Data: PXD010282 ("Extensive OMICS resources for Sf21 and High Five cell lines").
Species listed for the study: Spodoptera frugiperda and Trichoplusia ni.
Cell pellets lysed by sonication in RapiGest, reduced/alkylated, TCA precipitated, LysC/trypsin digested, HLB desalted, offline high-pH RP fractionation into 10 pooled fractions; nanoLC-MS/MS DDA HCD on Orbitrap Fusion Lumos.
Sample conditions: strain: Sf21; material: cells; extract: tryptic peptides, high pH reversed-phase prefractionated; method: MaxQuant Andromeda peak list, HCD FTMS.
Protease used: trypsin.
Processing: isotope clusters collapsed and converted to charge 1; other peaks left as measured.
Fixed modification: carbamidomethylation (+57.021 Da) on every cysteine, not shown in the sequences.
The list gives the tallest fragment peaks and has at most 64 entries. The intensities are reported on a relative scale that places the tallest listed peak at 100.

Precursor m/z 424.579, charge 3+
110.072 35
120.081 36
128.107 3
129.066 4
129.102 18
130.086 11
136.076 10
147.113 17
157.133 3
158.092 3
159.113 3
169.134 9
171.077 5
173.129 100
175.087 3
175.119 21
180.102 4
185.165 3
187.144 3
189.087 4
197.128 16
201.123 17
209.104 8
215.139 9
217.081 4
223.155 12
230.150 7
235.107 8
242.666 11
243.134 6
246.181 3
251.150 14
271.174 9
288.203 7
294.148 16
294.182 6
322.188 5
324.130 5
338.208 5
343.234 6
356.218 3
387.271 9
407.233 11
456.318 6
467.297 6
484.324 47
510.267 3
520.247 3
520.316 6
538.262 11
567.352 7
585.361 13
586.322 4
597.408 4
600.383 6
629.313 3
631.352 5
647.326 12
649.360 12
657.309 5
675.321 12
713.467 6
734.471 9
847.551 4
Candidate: TDAHLHIPVIR, confident
Calculated monoisotopic mass: 1270.7146 Da
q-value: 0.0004
Observed mass: 1270.715 Da
Identified fragments: {"110.072": "immonium H", "158.092": "y1-NH3", "175.119": "y1", "189.087": "a2", "217.081": "b2", "242.666": "y4++", "271.174": "y2-NH3", "288.203": "y2", "322.188": "int. AHL", "324.130": "int. DAH", "387.271": "y3", "467.297": "y4-NH3", "484.324": "y4", "510.267": "a5", "520.247": "b5-H2O", "538.262": "b5", "597.408": "y5", "647.326": "a6", "657.309": "b6-H2O", "675.321": "b6", "734.471": "y6", "847.551": "y7"}